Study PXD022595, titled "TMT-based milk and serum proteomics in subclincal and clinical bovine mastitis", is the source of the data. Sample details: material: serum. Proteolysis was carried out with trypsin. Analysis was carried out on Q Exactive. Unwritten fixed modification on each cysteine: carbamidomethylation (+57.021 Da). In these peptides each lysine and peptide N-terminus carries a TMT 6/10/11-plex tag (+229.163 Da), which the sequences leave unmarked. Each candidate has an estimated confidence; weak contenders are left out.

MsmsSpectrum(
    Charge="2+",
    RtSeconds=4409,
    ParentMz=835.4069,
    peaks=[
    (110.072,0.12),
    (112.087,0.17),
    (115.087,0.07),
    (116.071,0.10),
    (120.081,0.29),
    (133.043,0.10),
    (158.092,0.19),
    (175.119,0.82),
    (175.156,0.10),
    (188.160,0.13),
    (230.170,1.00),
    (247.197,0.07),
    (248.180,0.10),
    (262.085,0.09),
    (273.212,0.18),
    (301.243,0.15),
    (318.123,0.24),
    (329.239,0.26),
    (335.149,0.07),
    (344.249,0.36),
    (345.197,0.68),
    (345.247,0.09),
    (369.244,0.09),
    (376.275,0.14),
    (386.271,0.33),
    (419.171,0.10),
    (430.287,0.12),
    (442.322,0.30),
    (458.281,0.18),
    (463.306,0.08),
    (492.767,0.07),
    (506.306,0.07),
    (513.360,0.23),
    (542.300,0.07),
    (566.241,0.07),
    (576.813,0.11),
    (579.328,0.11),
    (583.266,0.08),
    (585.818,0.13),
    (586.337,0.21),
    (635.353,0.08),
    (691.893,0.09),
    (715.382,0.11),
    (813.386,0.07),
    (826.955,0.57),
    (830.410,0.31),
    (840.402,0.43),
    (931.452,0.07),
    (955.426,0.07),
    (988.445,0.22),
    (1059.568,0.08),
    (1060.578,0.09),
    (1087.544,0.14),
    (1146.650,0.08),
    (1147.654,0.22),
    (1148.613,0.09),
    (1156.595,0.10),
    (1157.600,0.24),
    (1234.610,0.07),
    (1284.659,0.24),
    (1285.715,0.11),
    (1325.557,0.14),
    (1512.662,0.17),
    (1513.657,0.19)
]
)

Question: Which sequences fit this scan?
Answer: DLQEDTGVFTCR
How sure: 99%

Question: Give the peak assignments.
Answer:
ion	m/z
immonium R-17	112.087
immonium F	120.081
immonium C(cam)	133.043
y1-17	158.092
y1	175.119
intact tag	230.170
y2-17	318.123
y2	335.149
b1	345.197
y3-17	419.171
a2	430.287
b2	458.281
y4-17	566.241
y4	583.266
b3	586.337
b4	715.382
b5-17	813.386
b5	830.410
y7	840.402
b6	931.452
y8	955.426
b8	1087.544
b9	1234.610

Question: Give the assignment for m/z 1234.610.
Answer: What appears at m/z 1234.610 is b9, namely the first 9 residues (DLQEDTGVF), charge 1+.

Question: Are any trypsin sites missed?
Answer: No site was missed.

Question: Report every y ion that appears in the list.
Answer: y1, y2, y4, y7 and y8.

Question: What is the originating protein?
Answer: Protein HP-20 homolog (Q2KIT0), residues 98 to 109.